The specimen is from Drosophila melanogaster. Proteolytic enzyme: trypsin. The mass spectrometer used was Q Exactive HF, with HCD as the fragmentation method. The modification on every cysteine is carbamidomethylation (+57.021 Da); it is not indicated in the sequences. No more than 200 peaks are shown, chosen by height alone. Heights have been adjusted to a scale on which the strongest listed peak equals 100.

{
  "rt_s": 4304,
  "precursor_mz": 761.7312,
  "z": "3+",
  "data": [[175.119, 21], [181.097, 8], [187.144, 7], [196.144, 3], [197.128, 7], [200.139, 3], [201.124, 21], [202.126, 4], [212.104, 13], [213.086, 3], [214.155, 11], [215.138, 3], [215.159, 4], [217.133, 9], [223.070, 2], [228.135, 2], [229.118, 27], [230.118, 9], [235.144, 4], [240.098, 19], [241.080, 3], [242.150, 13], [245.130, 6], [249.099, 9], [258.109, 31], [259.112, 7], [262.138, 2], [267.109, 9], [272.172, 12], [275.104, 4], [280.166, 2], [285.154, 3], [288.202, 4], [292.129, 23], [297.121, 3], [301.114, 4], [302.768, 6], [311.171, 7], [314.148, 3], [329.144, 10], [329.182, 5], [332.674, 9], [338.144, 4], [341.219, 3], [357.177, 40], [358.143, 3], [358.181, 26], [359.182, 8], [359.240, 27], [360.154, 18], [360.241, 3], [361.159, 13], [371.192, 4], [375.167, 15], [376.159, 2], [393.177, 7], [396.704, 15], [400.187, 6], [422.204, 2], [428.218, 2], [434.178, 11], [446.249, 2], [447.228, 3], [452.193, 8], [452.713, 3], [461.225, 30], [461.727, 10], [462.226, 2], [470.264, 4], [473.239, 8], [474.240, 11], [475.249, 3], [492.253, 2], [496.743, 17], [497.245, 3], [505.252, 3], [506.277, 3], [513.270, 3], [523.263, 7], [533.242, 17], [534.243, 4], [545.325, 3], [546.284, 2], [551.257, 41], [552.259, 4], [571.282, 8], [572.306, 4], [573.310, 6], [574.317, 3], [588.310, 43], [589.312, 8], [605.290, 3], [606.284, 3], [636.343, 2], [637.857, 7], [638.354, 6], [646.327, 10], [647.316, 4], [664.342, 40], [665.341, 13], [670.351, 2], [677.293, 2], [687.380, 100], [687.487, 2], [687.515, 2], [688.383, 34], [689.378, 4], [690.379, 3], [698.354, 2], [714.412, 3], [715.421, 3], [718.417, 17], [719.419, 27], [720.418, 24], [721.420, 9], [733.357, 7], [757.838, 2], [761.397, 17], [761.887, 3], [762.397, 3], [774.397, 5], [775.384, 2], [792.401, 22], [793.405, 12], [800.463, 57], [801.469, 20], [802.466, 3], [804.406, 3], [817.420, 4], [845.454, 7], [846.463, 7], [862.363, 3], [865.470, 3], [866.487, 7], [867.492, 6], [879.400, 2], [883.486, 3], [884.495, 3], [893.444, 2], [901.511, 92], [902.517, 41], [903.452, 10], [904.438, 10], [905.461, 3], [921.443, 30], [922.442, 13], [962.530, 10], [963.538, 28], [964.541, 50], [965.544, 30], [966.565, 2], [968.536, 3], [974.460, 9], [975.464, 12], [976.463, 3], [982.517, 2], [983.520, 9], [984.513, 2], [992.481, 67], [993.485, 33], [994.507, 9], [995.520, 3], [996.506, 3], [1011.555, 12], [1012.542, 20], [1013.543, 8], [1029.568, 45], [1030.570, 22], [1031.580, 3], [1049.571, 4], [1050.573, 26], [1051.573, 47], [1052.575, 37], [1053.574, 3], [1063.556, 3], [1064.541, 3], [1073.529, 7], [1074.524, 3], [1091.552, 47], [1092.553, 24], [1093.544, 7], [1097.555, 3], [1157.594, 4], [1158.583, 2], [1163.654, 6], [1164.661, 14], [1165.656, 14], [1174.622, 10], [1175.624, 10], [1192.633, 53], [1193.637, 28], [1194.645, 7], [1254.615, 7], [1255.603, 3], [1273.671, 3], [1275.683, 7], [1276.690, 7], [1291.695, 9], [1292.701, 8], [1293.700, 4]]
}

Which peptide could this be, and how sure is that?
1. EHANVIQEAVYQTIVNDAIR (very high, 99%)

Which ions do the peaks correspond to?
y6: 687.380
y8: 901.511
b9: 992.481
y7: 800.463
y10: 1192.633
b10: 1091.552
y9: 1029.568
y5: 588.310
b5: 551.257
y8 M+1: 902.517
b6: 664.342
y6 M+1: 688.383
b9 M+1: 993.485
internal-QE: 258.109
b8: 921.443
b8++: 461.225
y10 M+1: 1193.637
y3: 359.240
b10 M+1: 1092.553
internal-YQ: 292.129
b7: 792.401
y9 M+1: 1030.570
y1: 175.119
y7 M+1: 801.469
y9-NH3: 1012.542
internal-QE-H2O: 240.098
b9++: 496.743
b5-H2O: 533.242
internal-YQT-H2O: 375.167
b7++: 396.704
b8 M+1: 922.442
b6 M+1: 665.341
internal-IQ: 242.150
b7 M+1: 793.405
y9-H2O: 1011.555
b4-H2O: 434.178
internal-IQ-CO: 214.155
b8++ M+1: 461.727
y10-H2O: 1174.622
internal-QEA: 329.144
y10-H2O M+1: 1175.624
b6-H2O: 646.327
b2-H2O: 249.099
y11: 1291.695
b2: 267.109
b6++: 332.674
y5 M+1: 589.312
y9-NH3 M+1: 1013.543
y11 M+1: 1292.701
b4: 452.193
y5-NH3: 571.282
a5: 523.263
b10-H2O: 1073.529
internal-TI-H2O: 197.128
internal-TI-CO: 187.144
b11: 1254.615
y10 M+2: 1194.645
internal-QE M+1: 259.112
internal-YQT: 393.177
b13-H2O++: 733.357
b7-H2O: 774.397
internal-IQE: 371.192
internal-VIQE: 470.264
b5 M+1: 552.259
y11 M+2: 1293.700
b6-NH3: 647.316
y2: 288.202
b3: 338.144
internal-NDA: 301.114
b5-H2O M+1: 534.243
internal-IQ-CO M+1: 215.159
b8-NH3++: 452.713
b9++ M+1: 497.245
y3 M+1: 360.241
y9 M+2: 1031.580
b10-H2O M+1: 1074.524
internal-TI: 215.138
internal-ANV: 285.154
internal-VIQ: 341.219
b16++: 905.461
y7 M+2: 802.466
a10: 1063.556
a6: 636.343
b10++: 546.284
y6-NH3: 670.351
b8++ M+2: 462.226
a8: 893.444